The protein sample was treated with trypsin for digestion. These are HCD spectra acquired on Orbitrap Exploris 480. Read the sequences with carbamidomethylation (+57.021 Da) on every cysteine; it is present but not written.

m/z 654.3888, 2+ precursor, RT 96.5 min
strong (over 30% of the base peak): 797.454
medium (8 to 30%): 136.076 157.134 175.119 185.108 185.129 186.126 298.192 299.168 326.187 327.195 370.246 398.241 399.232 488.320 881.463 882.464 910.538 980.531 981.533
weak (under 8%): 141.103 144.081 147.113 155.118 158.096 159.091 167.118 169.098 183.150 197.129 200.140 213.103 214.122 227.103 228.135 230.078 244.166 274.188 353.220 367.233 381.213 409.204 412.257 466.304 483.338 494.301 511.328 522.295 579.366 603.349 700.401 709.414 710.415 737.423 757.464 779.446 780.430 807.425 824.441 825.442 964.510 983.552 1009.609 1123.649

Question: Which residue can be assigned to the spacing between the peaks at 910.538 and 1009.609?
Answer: Between the peaks lies a gap of 99.071, matching valine (V), for which the residue mass is 99.068.

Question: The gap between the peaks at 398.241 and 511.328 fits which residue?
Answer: A residue mass of 113.084, that of leucine or isoleucine (L/I), matches the observed gap of 113.087.

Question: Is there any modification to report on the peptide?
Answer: No, nothing to report.

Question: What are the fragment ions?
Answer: 175.12: y1 +R, 488.32: y4 +VLT, 603.35: y5 +D, 700.40: y6 +P, 797.45: y7 +P, 399.23: y7(2+), 910.54: y8 +L, 1009.61: y9 +V, 1123.65: y10 +N, 185.13: b2 +AL, 398.24: b4 +NV, 511.33: b5 +L, 779.45: y7-H2O, 780.43: y7-NH3, 167.12: b2-H2O, 381.21: b4-NH3, 494.30: b5-NH3, 157.13: a2, 370.25: a4, 200.14: int(LN-CO), 228.14: int(LN), 522.30: int(PPDVL)

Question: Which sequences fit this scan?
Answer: ALNVLPPDVLTR
Chance of being right: 0.99
Other possibilities: none